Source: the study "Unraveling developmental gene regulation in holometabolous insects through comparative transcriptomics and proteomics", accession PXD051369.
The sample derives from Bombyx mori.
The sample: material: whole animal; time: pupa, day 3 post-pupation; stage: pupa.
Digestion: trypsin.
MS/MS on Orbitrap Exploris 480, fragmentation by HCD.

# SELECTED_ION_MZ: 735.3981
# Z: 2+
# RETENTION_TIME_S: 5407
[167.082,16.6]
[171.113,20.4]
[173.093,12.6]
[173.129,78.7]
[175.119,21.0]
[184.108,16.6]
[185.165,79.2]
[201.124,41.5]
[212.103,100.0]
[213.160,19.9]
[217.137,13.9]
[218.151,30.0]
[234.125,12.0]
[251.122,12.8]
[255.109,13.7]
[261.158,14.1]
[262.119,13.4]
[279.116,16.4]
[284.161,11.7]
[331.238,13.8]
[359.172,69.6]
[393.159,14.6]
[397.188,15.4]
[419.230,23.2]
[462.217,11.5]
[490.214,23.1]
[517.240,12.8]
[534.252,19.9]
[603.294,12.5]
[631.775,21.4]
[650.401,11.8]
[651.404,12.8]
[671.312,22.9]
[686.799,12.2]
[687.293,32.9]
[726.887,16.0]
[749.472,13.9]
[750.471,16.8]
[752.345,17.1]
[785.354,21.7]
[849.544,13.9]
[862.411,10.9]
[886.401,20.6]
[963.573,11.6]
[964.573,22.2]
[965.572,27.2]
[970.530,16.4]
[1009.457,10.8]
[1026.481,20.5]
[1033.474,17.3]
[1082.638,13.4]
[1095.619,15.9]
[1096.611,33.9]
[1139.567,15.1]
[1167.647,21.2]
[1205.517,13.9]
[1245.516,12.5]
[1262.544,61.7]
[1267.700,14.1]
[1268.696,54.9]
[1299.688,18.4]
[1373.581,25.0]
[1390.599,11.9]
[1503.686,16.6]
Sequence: [Acetyl]-KSEIEYYALLAK, low
Observed mass: 1468.782 Da
Ion assignments:
171.113 b1
201.124 y2-NH3
218.151 y2
331.238 y3
726.887 prec-NH3++
970.530 y8
1009.457 b8-NH3
1026.481 b8
1139.567 b9
1299.688 y11